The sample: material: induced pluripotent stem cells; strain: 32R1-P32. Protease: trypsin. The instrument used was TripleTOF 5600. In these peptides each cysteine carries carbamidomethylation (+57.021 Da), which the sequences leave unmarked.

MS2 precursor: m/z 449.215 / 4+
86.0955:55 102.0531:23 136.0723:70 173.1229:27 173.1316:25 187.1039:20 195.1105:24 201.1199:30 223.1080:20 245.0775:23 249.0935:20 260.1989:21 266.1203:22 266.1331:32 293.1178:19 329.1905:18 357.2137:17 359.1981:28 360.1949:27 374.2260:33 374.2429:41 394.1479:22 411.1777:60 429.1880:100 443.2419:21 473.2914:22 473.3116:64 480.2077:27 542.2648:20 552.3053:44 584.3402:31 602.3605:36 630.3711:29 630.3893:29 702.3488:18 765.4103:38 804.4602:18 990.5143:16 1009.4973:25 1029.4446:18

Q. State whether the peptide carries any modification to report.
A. No.

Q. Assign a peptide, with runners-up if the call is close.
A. HQYINEDEYEVNLK
Assignment confidence: 99%
Close rivals: none close

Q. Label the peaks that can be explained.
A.
86.0955,L/I immonium
245.0775,ED internal
249.0935,b2-17
260.1989,y2
266.1203,b2
293.1178,EY internal
357.2137,y3-17
374.2429,y3
411.1777,b3-18
429.1880,b3
473.3116,y4
542.2648,b4
584.3402,y5-18
602.3605,y5
765.4103,y6
1009.4973,y8
1029.4446,b8

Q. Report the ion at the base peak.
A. The ion b3 accounts for m/z 429.1880: the first 3 residues (HQY), charge 1+.

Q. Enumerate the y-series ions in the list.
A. y2, y3, y4, y5, y6 and y8.

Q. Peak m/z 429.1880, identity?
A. The peak at m/z 429.1880 is the ion b3, which here means the first 3 residues (HQY), charge 1+.